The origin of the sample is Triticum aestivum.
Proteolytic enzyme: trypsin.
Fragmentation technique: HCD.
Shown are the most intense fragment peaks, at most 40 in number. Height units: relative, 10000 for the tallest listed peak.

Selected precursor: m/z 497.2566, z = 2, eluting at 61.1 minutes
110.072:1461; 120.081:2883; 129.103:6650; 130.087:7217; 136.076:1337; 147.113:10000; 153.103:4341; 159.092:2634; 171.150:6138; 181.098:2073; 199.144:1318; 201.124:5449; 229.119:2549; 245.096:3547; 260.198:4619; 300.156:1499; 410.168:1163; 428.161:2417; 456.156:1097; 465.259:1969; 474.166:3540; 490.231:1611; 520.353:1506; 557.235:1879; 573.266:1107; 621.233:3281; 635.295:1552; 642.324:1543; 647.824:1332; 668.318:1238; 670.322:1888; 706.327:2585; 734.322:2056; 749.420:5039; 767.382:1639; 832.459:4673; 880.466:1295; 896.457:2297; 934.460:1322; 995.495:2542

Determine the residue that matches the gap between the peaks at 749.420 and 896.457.
Subtraction gives 147.037, which matches the residue mass of methionine (M) with oxidation (147.035).

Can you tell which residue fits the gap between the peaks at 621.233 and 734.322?
The gap equals 113.089 and corresponds to leucine or isoleucine (L/I), which has a residue mass of 113.084.

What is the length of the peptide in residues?
It contains 9 residues.

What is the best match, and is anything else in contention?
{"PM[Oxidation]GGDFLLK": "highly likely, 95%"}

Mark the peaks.
mz,ion
147.113,y1
260.198,y2
520.353,y4
749.420,y7
896.457,y8
245.096,b2
474.166,b5
621.233,b6
734.322,b7
129.103,y1-H2O
130.087,y1-NH3
832.459,y8-CH4SO
181.098,b2-CH4SO
410.168,b5-CH4SO
456.156,b5-H2O
557.235,b6-CH4SO
670.322,b7-CH4SO
706.327,a7
465.259,p-CH4SO(2+)
120.081,Imm-F

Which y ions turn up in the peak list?
y1, y2, y4, y7 and y8.

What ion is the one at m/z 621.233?
It is b6 at m/z 621.233: the first 6 residues (PMGGDF), charge 1+.

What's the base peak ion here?
mz=147.113; ion=y1; description=the last residue (K), charge 1+

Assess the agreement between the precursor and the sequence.
The computed m/z is 497.2573; the error is therefore -1.5 ppm.